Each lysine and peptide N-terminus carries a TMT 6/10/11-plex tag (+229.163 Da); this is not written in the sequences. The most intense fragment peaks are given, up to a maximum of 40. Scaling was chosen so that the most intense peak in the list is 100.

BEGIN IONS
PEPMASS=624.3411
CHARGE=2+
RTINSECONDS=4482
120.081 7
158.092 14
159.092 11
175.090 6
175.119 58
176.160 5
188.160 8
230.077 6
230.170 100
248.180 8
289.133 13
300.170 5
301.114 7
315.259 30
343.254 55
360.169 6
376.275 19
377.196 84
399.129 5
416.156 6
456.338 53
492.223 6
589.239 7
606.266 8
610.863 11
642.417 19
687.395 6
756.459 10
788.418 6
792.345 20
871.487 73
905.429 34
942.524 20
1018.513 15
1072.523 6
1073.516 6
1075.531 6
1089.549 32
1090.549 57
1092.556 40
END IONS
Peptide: LLWNDAMR
Match confidence: 0.99
Modified residues: only the fixed ones
Theoretical neutral mass: 1246.6695 Da
Precursor error: -1.5 ppm
Explained intensity: 73%
Observed mass: 1246.668 Da
Ions assigned: 158.092 y1-NH3 | 159.092 imm(W) | 175.119 y1 | 230.077 internal ND | 230.170 intact tag | 289.133 y2-NH3 | 300.170 internal LW | 301.114 internal NDA | 315.259 a1 | 343.254 b1 | 360.169 y3-NH3 | 377.196 y3 | 416.156 internal WND | 456.338 b2 | 492.223 y4 | 589.239 y5-NH3 | 606.266 y5 | 642.417 b3 | 756.459 b4 | 792.345 y6 | 871.487 b5 | 905.429 y7 | 942.524 b6

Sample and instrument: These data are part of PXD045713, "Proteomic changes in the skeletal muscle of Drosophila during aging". Source organism: Drosophila melanogaster. Sample conditions: run type: fraction series; strain: w1118; material: thorax (skeletal muscle), male; mixed conditions: age 1 week and 8 weeks; fraction: 11. The protease here was trypsin. These are HCD spectra acquired on Orbitrap Fusion.